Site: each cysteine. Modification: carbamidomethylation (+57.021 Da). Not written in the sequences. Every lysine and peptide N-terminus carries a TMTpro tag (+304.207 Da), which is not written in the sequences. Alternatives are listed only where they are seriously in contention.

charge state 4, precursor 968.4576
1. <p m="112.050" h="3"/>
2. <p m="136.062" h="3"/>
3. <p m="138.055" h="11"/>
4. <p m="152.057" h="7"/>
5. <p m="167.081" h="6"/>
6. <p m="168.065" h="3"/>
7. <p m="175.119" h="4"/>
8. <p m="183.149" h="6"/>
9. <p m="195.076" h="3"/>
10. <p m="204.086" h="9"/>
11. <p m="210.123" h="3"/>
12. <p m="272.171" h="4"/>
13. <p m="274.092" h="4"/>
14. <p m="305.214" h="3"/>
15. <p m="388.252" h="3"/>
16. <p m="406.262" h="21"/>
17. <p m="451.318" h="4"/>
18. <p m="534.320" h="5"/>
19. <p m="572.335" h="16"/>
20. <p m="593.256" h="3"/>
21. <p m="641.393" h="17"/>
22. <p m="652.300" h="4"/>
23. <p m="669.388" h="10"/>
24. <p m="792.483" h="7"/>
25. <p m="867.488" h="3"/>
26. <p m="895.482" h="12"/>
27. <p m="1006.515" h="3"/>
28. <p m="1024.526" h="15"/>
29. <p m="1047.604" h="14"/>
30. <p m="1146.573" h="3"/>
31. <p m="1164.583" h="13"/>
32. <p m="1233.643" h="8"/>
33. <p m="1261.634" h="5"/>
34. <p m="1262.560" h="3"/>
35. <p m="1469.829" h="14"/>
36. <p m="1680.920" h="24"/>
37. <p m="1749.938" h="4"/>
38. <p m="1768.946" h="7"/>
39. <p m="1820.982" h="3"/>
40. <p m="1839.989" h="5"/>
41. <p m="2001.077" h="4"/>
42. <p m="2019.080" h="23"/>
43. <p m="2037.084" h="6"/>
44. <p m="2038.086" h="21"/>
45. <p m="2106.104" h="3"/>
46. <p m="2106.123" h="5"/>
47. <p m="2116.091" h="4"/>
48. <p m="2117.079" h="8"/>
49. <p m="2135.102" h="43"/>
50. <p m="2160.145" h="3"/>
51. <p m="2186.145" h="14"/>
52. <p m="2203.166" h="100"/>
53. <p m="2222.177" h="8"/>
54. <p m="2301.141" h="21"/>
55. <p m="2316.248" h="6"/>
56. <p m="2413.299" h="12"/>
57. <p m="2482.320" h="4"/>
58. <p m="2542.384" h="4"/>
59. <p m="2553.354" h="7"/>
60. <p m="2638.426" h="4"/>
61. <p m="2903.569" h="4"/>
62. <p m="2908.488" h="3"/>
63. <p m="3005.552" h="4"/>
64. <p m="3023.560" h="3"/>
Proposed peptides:
1) TPS(ph)PPEEAS(ph)PLPSPTAS(ph)PNHTLAPASPAPVRPR	0.80
2) TPS(ph)PPEEAS(ph)PLPS(ph)PTASPNHTLAPASPAPVRPR	0.10
3) T(ph)PSPPEEAS(ph)PLPSPTAS(ph)PNHTLAPASPAPVRPR	0.05
The fragments leave the site open.
Identified fragments (best match): {"y22-H3PO4": 2203.166, "y16": 1680.920, "y20-H3PO4": 2019.080, "b1": 406.262, "y22": 2301.141, "b3-H3PO4": 572.335, "b7-H3PO4": 1024.526, "y14": 1469.829, "y10": 1047.604, "y24-H3PO4": 2413.299, "b6-H3PO4": 895.482, "b4-H3PO4": 669.388, "y20": 2117.079, "y7": 792.483, "y23-H3PO4": 2316.248, "y21-H3PO4": 2106.123, "y2": 272.171, "y17-H3PO4": 1749.938, "b3-H2O": 652.300, "y1": 175.119, "y18-H3PO4": 1820.982, "b9-H3PO4": 1262.560, "whole tag": 305.214}

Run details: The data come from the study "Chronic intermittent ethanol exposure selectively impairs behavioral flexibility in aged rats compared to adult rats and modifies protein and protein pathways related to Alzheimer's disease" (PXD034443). Material from Rattus norvegicus was analysed. The sample: material: hippocampus; time: young adult (8 weeks old at start); extract: phosphopeptide enrichment; tmt mix: ethanol gavage and water gavage rats; fraction: 10. Digestion was done with trypsin. These spectra were measured on Q Exactive HF.